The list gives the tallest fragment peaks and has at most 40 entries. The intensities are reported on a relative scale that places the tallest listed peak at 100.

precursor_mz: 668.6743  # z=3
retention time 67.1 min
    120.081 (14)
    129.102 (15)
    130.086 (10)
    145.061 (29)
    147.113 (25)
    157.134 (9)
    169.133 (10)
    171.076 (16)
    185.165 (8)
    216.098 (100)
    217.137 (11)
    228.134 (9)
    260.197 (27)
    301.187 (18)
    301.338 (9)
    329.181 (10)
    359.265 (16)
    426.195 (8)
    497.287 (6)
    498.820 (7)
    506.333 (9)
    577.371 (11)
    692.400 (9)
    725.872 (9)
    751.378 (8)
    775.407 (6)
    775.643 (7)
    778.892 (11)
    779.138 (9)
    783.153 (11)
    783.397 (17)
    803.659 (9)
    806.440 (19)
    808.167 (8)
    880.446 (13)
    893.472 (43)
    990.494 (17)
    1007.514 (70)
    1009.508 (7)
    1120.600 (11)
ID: LMMSQRESLMSHAIELK - uncertain, 60%
Neutral mass: 2003.001 Da
Ion assignments: 260.197 is y2 | 147.113 is y1 | 129.102 is y1-H2O | 880.446 is y15²⁺ | 217.137 is a2 | 130.086 is y1-NH3 | 692.400 is y6-H2O

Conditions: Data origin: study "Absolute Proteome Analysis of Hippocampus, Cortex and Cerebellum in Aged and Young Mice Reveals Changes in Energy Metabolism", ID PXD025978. Material from Mus musculus was analysed. Experimental condition: strain: C57BL/10J; extract: SDS lysate, MED FASP LysC and trypsin digest. Proteolysis was carried out with trypsin. Instrument = Q Exactive HF; fragmentation = HCD.